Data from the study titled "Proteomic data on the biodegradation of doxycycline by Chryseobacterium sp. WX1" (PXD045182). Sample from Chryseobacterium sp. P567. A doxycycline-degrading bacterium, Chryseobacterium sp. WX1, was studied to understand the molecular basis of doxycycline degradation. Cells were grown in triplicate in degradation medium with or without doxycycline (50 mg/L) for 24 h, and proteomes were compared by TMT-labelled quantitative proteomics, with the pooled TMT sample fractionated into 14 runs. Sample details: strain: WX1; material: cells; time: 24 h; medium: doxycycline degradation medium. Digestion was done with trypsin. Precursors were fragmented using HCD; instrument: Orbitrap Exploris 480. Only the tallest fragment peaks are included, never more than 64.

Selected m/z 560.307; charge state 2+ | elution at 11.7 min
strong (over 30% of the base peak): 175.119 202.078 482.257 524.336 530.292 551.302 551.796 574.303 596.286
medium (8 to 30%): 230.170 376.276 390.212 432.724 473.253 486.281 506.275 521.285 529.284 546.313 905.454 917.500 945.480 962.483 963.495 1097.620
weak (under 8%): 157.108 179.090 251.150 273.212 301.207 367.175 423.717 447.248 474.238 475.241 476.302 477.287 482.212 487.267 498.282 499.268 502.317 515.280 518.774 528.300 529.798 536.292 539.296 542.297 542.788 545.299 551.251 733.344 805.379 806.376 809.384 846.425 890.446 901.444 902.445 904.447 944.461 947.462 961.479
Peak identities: 175.119 y1, 524.336 y4, 301.207 b1, 596.286 b4, 733.344 b5, 367.175 b5++, 846.425 b6, 423.717 b6++, 473.253 b7++, 157.108 y1-H2O, 273.212 a1, 551.302 prec-H2O++, 551.796 prec-NH3++, 230.170 cleaved tag
Potential peptides:
1. [+229.1629]-AASDHLVR plus a sodium ion in place of a proton (+21.982 Da), site not determined [0.90]
Measured neutral mass: 1118.599 Da